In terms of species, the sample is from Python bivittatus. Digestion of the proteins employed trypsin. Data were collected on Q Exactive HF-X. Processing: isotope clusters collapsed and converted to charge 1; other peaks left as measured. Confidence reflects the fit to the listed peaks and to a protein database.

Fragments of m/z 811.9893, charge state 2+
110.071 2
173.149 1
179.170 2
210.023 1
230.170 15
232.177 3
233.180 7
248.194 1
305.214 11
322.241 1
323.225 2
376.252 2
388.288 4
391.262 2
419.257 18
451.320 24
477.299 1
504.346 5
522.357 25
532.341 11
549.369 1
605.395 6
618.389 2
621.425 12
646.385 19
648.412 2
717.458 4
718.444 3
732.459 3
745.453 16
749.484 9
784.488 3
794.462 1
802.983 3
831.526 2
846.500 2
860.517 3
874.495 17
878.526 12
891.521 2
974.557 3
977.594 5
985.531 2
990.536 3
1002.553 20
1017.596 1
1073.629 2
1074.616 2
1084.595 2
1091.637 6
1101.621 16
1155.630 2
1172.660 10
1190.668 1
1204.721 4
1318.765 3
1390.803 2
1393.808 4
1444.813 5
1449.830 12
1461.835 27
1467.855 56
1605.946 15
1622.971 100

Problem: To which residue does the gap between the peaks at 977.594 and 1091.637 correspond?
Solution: gap=114.043; residue=asparagine (N); residue mass=114.043

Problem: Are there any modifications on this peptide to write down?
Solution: Yes, report a TMTpro tag on the N-terminus and a TMTpro tag on K9.

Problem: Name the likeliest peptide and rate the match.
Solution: [+304.2071]-NLNVEQVAK[+304.2071]
Certainty: 99%
Lower-ranked matches: none found

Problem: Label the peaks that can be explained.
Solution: tag ion (305.214), a1 (391.262), b1 (419.257), y1 (451.320), a2 (504.346), y2 (522.357), b2 (532.341), a3 (618.389), y3 (621.425), b3 (646.385), a4 (717.458), y4-NH3 (732.459), b4 (745.453), y4 (749.484), parent-H2O^2+ (802.983), a5 (846.500), y5-H2O (860.517), b5 (874.495), y5 (878.526), a6 (974.557), y6 (977.594), b6-NH3 (985.531), b6 (1002.553), y7-H2O (1073.629), y7-NH3 (1074.616), b7-NH3 (1084.595), y7 (1091.637), b7 (1101.621), b8-NH3 (1155.630), b8 (1172.660), y8 (1204.721), parent (1622.971)

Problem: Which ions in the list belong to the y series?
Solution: y1, y2, y3, y4, y5, y6, y7 and y8.

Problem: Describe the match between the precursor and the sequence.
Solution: Compared with the calculated m/z (811.9897), the error amounts to -0.5 ppm.